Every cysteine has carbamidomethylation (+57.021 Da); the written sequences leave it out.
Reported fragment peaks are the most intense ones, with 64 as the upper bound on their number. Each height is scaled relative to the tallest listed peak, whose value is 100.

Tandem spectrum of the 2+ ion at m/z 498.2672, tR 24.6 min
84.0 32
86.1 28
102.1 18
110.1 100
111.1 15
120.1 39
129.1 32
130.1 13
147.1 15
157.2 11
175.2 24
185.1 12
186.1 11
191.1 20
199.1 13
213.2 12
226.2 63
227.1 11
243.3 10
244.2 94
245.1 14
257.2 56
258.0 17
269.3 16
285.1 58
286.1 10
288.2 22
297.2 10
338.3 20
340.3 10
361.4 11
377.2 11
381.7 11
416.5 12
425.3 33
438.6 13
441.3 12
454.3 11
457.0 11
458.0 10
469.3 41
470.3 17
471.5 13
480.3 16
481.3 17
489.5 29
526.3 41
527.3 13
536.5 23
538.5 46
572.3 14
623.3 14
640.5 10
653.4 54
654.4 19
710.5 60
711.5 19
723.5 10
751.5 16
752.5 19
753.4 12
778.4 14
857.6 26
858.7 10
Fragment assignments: imm L/I at 86.1, a1+ at 102.1, imm H at 110.1, y1-H2O+ at 157.2, y1+ at 175.2, b2-H2O+ at 226.2, b2+ at 244.2, y2+ at 288.2, y3+ at 425.3, prec-H2O++ at 489.5, y4+ at 538.5, y5+ at 653.4, y5+ iso1 at 654.4, y6+ at 752.5, y6+ iso1 at 753.4
Proposed sequence: ENVDIHLR
Probability correct: 99%
Not ruled out: none
Molecular formula: C42H70N14O14
Intensity explained: 38%
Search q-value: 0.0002
Protein: ATPase, AAA family protein (TGME49_234420, A0A125YNK2)
Taxon: Toxoplasma gondii

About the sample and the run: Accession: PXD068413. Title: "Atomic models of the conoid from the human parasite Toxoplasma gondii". The origin of the sample is Toxoplasma gondii. Digest: trypsin. Measured on Orbitrap Eclipse. Fragment m/z values are accurate only to about 0.5.